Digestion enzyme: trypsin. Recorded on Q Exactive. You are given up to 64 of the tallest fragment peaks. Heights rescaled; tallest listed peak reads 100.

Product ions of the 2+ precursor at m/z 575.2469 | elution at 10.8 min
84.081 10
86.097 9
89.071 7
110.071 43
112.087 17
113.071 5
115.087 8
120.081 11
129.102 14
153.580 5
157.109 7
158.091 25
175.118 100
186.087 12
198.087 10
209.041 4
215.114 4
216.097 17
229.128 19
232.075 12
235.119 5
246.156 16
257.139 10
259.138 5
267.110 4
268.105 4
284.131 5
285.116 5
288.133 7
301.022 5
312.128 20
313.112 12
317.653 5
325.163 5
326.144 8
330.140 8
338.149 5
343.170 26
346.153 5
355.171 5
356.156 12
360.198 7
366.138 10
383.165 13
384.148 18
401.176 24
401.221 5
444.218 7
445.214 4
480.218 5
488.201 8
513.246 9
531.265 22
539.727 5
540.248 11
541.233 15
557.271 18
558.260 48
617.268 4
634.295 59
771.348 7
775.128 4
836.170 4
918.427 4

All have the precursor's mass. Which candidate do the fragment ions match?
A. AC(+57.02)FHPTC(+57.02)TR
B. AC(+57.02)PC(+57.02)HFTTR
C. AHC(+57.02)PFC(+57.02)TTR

The answer is A.

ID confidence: very strong
Assigned peaks: 110.071 imm. H | 112.087 imm. R-NH3 | 120.081 imm. F | 157.109 y1-H2O | 158.091 y1-NH3 | 175.118 y1 | 232.075 b2 | 259.138 y2-NH3 | 317.653 y5^2 | 488.201 b8^2 | 539.727 y8^2 | 617.268 y5-NH3 | 634.295 y5 | 771.348 y6 | 918.427 y7